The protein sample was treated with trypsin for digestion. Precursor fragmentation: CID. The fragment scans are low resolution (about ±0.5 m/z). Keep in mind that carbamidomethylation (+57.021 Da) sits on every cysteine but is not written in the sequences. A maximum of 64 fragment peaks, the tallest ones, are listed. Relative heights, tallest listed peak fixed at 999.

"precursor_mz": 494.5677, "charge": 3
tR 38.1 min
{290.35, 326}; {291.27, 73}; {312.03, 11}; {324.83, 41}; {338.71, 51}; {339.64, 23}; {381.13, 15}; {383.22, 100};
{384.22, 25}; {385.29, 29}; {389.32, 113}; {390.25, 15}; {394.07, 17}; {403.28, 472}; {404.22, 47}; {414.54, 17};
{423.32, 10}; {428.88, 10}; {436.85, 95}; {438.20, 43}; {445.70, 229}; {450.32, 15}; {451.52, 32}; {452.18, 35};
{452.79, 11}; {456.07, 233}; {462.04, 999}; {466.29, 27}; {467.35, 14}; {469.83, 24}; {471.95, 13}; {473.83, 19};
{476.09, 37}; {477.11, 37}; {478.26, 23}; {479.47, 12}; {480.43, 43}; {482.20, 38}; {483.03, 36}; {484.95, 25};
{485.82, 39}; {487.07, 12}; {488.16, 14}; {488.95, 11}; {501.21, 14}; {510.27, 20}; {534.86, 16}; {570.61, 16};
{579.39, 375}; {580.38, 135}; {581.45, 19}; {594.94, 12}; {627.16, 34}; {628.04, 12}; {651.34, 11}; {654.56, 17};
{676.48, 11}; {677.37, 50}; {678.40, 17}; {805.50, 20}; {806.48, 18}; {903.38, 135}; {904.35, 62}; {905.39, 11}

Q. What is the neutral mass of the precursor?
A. 1480.681 Da, obtained as 3 × (m/z − 1.00728).

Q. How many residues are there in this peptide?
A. The peptide is 12 residues long.

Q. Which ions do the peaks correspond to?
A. 383.22 [y3 +AHR], 579.39 [y5 +PV], 903.38 [b7], 436.85 [b11+++], 338.71 [b6-H3PO4++], 290.35 [b5-H3PO4++ or y5++], 403.28 [y7++ or b7-H3PO4++], 462.04 [precursor-H3PO4+++], 384.22 [y3 13C], 580.38 [y5 13C], 904.35 [b7 13C]

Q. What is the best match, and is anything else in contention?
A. [Gln->pyro-Glu]-QERLS[Phospho]PEPVAHR
How sure: near certain, 99%
Next best: none in contention